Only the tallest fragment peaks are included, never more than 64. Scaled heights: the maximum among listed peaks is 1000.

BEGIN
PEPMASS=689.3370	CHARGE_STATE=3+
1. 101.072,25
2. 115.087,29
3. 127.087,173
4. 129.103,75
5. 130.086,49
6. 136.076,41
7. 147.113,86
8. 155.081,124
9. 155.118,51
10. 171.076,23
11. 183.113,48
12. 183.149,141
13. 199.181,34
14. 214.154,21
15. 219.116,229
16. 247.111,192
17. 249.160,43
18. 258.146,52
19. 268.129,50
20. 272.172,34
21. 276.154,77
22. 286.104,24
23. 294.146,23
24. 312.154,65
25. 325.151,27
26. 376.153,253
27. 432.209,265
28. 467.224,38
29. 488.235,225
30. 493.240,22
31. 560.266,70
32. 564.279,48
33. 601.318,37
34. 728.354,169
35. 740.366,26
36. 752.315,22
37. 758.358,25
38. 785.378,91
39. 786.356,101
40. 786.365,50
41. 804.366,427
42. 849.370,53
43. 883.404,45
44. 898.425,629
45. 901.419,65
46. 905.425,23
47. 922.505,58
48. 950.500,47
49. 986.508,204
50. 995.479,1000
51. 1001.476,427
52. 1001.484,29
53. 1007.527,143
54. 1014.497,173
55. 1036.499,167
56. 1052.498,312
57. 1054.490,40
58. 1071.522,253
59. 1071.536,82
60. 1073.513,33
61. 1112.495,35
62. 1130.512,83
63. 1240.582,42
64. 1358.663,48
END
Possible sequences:
#1 DGIRGM(ox)TGPIGPP(ox)GPAGAP(ox)GDK, 40%
#2 something else, 60%
Observed mass: 2064.989 Da
Fragment assignments: 995.479 -> y11, 898.425 -> y10, 804.366 -> b8, 1052.498 -> y12, 432.209 -> y4, 1071.522 -> b11, 986.508 -> a10, 127.087 -> int(GP-CO), 1014.497 -> b10, 728.354 -> y8, 1007.527 -> b11-CH4SO, 155.081 -> int(GP), 786.356 -> b8-H2O, 785.378 -> y9, 147.113 -> y1, 129.103 -> y1-H2O, 560.266 -> y6, 901.419 -> b9, 258.146 -> a3, 268.129 -> b3-H2O, 130.086 -> y1-NH3, 950.500 -> b10-CH4SO, 883.404 -> b9-H2O, 1054.490 -> b11-NH3, 467.224 -> int(P(ox)GPAGA), 325.151 -> int(GPP(ox)G), 740.366 -> b8-CH4SO, 286.104 -> int(P(ox)GD), 171.076 -> int(P(ox)G), 493.240 -> int(PP(ox)GPAG)

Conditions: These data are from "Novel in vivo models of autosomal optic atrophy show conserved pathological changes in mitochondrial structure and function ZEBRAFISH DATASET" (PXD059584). Species sampled: Danio rerio. 25 larval heads lysed in LYSE buffer with beads and sonication; iST kit (PreOmics) digestion; C18 nano-LC (Ultimate 3000 RSLCnano) on Q Exactive, HCD; MaxQuant label-free quantification. Proteins were proteolysed with trypsin. Mass spectrometer: Q Exactive. Fragment m/z values are singly charged equivalents where a charge could be assigned, and as recorded otherwise.